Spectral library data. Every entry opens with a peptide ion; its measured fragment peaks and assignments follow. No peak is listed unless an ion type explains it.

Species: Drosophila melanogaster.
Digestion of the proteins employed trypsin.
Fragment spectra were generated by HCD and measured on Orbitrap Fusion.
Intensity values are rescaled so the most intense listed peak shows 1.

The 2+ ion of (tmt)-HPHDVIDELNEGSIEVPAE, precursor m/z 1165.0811
1. 219.097 ; intensité 0.285 y2
2. 230.170 ; intensité 0.731 intact tag
3. 258.145 ; intensité 0.868 internal-GSI
4. 316.150 ; intensité 1.000 y3
5. 339.234 ; intensité 0.171 a1
6. 358.160 ; intensité 0.152 internal-IDE
7. 367.228 ; intensité 0.764 b1
8. 601.340 ; intensité 0.248 b3
9. 643.341 ; intensité 0.192 b9^2
10. 677.326 ; intensité 0.143 internal-PHDVID
11. 700.362 ; intensité 0.228 b10^2
12. 716.366 ; intensité 0.735 b4
13. 764.883 ; intensité 0.290 b11^2
14. 765.382 ; intensité 0.405 b11^2 iso1
15. 815.436 ; intensité 0.475 b5
16. 827.904 ; intensité 0.244 b13-H2O^2
17. 928.519 ; intensité 0.416 b6
18. 1043.550 ; intensité 0.386 b7
19. 1172.587 ; intensité 0.402 b8
20. 1285.670 ; intensité 0.217 b9
21. 1286.675 ; intensité 0.232 b9 iso1
Confidence: 99%

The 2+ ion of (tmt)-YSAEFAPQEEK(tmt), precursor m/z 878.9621
1. 120.081 ; intensité 0.031 immonium F
2. 226.118 ; intensité 0.074 internal-PQ
3. 230.170 ; intensité 1.000 intact tag
4. 355.160 ; intensité 0.055 internal-PQE
5. 365.238 ; intensité 0.074 a1
6. 376.275 ; intensité 0.263 y1
7. 393.233 ; intensité 0.213 b1
8. 452.270 ; intensité 0.041 a2
9. 480.265 ; intensité 0.155 b2
10. 505.317 ; intensité 0.131 y2
11. 523.308 ; intensité 0.081 a3
12. 551.303 ; intensité 0.100 b3
13. 616.352 ; intensité 0.024 y3-H2O
14. 634.360 ; intensité 0.075 y3
15. 652.351 ; intensité 0.079 a4
16. 680.343 ; intensité 0.354 b4
17. 762.416 ; intensité 0.042 y4
18. 799.418 ; intensité 0.087 a5
19. 827.412 ; intensité 0.232 b5
20. 859.470 ; intensité 0.417 y5
21. 870.456 ; intensité 0.088 a6
22. 898.448 ; intensité 0.246 b6
23. 930.506 ; intensité 0.121 y6
24. 931.513 ; intensité 0.141 y6 iso1
25. 995.502 ; intensité 0.025 b7
26. 1077.573 ; intensité 0.062 y7
27. 1364.690 ; intensité 0.025 y10
Confidence: 99%

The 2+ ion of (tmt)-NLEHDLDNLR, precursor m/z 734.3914
1. 110.071 ; intensité 0.318 immonium H
2. 112.087 ; intensité 0.063 immonium R-NH3
3. 158.092 ; intensité 0.124 y1-NH3
4. 175.119 ; intensité 0.649 y1
5. 200.139 ; intensité 0.115 internal-NL-CO
6. 201.123 ; intensité 0.051 internal-DL-CO
7. 228.134 ; intensité 0.068 internal-NL
8. 229.118 ; intensité 0.050 internal-DL
9. 230.169 ; intensité 0.455 intact tag
10. 253.092 ; intensité 0.140 internal-HD
11. 271.176 ; intensité 0.070 y2-NH3
12. 288.202 ; intensité 0.124 y2
13. 316.217 ; intensité 0.133 a1
14. 343.160 ; intensité 0.066 internal-LDN
15. 344.212 ; intensité 0.518 b1
16. 382.135 ; intensité 0.049 internal-EHD
17. 385.218 ; intensité 0.166 y3-NH3
18. 402.245 ; intensité 1.000 y3
19. 419.716 ; intensité 0.653 b5^2
20. 429.302 ; intensité 0.198 a2
21. 457.297 ; intensité 0.242 b2
22. 476.258 ; intensité 0.101 b6^2
23. 481.203 ; intensité 0.096 internal-HDLD
24. 495.219 ; intensité 0.058 internal-LEHD
25. 500.245 ; intensité 0.061 y4-NH3
26. 517.272 ; intensité 0.096 y4
27. 533.771 ; intensité 0.403 b7^2
28. 558.344 ; intensité 0.156 a3
29. 582.279 ; intensité 0.073 b8-NH3^2
30. 586.339 ; intensité 0.681 b3
31. 590.793 ; intensité 0.163 b8^2
32. 630.356 ; intensité 0.826 y5
33. 695.403 ; intensité 0.070 a4
34. 723.397 ; intensité 0.155 b4
35. 725.389 ; intensité 0.049 precursor-H2O^2
36. 725.876 ; intensité 0.124 precursor-NH3^2
37. 728.355 ; intensité 0.048 y6-NH3
38. 745.382 ; intensité 0.181 y6
39. 838.425 ; intensité 0.514 b5
40. 865.414 ; intensité 0.055 y7-NH3
41. 882.441 ; intensité 0.381 y7
42. 951.510 ; intensité 0.062 b6
43. 1011.484 ; intensité 0.183 y8
44. 1066.535 ; intensité 0.268 b7
45. 1124.567 ; intensité 0.185 y9
46. 1180.577 ; intensité 0.112 b8
Confidence: 99%